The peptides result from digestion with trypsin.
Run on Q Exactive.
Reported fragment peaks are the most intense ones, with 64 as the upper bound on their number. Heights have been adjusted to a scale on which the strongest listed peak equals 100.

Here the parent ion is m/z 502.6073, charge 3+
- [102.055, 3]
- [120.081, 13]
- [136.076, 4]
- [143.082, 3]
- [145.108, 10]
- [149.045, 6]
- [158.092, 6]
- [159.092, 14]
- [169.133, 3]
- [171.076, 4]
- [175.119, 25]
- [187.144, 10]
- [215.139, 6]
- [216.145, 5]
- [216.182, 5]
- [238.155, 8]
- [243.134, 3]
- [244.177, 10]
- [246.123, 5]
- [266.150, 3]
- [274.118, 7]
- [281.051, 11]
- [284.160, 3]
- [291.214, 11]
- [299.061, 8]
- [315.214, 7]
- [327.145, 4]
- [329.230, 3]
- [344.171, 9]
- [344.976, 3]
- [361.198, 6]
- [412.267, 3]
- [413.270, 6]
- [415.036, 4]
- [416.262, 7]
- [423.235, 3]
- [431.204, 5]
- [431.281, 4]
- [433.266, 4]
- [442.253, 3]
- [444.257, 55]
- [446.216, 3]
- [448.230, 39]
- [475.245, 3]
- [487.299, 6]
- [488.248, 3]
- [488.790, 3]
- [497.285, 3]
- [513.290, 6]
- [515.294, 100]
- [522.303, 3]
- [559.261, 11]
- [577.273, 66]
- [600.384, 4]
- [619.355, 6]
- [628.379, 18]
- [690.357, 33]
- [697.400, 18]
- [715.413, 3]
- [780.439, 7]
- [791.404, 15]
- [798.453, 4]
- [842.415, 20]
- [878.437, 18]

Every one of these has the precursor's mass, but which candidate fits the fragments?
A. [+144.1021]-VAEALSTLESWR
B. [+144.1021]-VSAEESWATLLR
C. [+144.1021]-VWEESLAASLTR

(A)
Count the b and y ions that match: 13 for A, 2 for B and 2 for C.

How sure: near certain
Peak annotations: 175.119 y1; 361.198 y2; 448.230 y3; 577.273 y4; 690.357 y5; 791.404 y6; 878.437 y7; 244.177 b1; 315.214 b2; 444.257 b3; 515.294 b4; 628.379 b5; 715.413 b6; 158.092 y1-NH3; 344.171 y2-NH3; 431.204 y3-NH3; 559.261 y4-H2O; 497.285 b4-H2O; 697.400 b6-H2O; 798.453 b7-H2O; 216.182 a1; 416.262 a3; 487.299 a4; 600.384 a5; 187.144 int TL-CO; 215.139 int TL; 243.134 int LE; 246.123 int SW-CO; 274.118 int SW; 102.055 Imm-E; 159.092 Imm-W; 145.108 intact tag